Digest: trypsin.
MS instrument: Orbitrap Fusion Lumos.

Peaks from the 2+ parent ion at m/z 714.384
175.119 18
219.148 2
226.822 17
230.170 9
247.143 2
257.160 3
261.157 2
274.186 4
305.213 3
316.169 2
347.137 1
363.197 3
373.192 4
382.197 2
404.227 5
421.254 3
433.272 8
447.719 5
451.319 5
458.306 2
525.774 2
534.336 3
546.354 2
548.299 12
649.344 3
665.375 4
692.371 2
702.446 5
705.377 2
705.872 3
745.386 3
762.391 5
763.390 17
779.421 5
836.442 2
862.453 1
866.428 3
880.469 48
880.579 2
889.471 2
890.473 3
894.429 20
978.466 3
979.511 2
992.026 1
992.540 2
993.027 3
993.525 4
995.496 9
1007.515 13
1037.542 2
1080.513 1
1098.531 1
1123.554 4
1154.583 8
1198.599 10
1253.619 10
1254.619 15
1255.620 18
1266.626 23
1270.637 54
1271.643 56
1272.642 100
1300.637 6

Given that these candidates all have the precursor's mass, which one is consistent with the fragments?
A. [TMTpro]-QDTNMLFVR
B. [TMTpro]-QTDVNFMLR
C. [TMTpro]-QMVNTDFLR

Option A. Number of matched b and y ions: 15 for A, 6 for B and 3 for C.

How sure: firm
Labelled peaks: 880.47 y7, 894.43 b5, 175.12 y1, 763.39 b4, 1007.52 b6, 548.30 b2, 995.50 y8, 433.27 b1, 1154.58 b7, 404.23 y3-NH3, 779.42 y6, 762.39 y6-NH3, 665.38 y5, 274.19 y2, 421.25 y3, 866.43 a5, 534.34 y4, 305.21 tag ion, 978.47 y8-NH3, 649.34 b3, 257.16 y2-NH3, 745.39 b4-H2O, 705.87 parent-NH3(2+), 705.38 parent-H2O(2+), 979.51 a6, 347.14 internal TNM, 862.45 y7-H2O